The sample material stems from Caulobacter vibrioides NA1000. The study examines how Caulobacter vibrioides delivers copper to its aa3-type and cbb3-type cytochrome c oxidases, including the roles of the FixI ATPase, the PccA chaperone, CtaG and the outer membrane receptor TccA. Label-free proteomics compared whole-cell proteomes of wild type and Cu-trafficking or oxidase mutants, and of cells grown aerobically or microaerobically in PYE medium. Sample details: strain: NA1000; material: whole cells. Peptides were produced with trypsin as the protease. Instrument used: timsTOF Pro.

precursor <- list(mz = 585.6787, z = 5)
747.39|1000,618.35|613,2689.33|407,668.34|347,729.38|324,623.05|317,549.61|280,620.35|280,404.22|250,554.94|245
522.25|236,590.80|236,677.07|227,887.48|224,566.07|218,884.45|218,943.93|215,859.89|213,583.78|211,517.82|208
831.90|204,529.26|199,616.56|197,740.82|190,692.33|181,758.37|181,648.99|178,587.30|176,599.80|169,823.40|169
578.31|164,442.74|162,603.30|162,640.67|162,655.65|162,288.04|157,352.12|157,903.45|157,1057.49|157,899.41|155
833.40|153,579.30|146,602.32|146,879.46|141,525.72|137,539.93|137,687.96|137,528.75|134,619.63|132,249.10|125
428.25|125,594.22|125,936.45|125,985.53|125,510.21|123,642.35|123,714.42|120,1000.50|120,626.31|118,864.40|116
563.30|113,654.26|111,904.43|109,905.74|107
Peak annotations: 404.22 = y4, 618.35 = y6 +TL, 747.39 = y7 +E, 884.45 = y8 +H, 528.75 = y10^2 +N[+0.9840]G, 899.41 = b17^2, 729.38 = y7-H2O
Likeliest peptide: SM[+15.9949]NNVGRPTRPEAANDAAN[+0.9840]GHETLTGAR
Estimated probability: 0.75
Alternative assignments: none
Neutral mass: 2923.357 Da